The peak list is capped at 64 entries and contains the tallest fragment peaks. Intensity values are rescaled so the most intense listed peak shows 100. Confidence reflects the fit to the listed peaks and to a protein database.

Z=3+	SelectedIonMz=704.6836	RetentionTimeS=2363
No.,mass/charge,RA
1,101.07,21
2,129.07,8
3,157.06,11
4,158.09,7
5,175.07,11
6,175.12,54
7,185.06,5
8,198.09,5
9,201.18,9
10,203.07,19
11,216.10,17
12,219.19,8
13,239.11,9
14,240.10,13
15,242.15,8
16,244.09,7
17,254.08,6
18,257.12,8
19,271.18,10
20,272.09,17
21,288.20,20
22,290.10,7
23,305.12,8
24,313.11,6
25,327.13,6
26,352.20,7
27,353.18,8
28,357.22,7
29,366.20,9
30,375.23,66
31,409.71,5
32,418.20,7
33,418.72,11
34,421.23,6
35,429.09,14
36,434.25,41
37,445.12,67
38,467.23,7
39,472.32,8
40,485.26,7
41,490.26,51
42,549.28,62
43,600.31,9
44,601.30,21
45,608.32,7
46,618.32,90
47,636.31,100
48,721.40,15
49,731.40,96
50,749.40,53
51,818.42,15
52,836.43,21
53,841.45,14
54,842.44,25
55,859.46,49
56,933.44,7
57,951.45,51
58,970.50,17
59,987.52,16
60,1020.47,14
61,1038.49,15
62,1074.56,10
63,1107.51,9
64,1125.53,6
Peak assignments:
y1 +R 175.12
y2 +L 288.20
y3 +S 375.23
y4 +D 490.26
y5 +Q 618.32
y6 +L 731.40
y7 +Q 859.46
y8 +Q 987.52
y9 +S 1074.56
b1 +(itraq8)-E 434.25
b2 +D 549.28
b3 +S 636.31
b4 +L 749.40
b5 +S 836.43
b6 +D 951.45
b7 +S 1038.49
b8 +S 1125.53
y1-NH3 158.09
y2-NH3 271.18
y3-H2O 357.22
y5-H2O 600.31
y5-NH3 601.30
y7-H2O 841.45
y7-NH3 842.44
y7-H2O 2+ 421.23
y8-NH3 970.50
y8-H2O 2+ 485.26
b5-H2O 818.42
b6-H2O 933.44
b7-H2O 1020.47
b8-H2O 1107.51
a3 608.32
a4 721.40
SS-H2O internal 157.06
SS internal 175.07
DS-H2O internal 185.06
SQ-H2O internal 198.09
DS internal 203.07
SQ internal 216.10
QL internal 242.15
QD internal 244.09
QQ internal 257.12
SDS-H2O internal 272.09
SDS internal 290.10
immonium Q 101.07
Top candidate: (itraq8)-EDSLSDSSQQLQDSLR (confidence 0.99)
Mods: an iTRAQ 8-plex tag on the N-terminus
Precursor error: +0.2 ppm
Bonds covered: 15 of 15
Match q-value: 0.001
Observed mass: 2111.029 Da
Order not fixed by the main ion series: none

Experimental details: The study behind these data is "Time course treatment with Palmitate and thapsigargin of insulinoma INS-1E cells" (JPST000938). Organism: Rattus rattus. The sample: material: INS-1E insulinoma cells; strain: INS-1E. Protease for the digest: trypsin. MS instrument: LTQ Orbitrap Velos | fragmentation: HCD.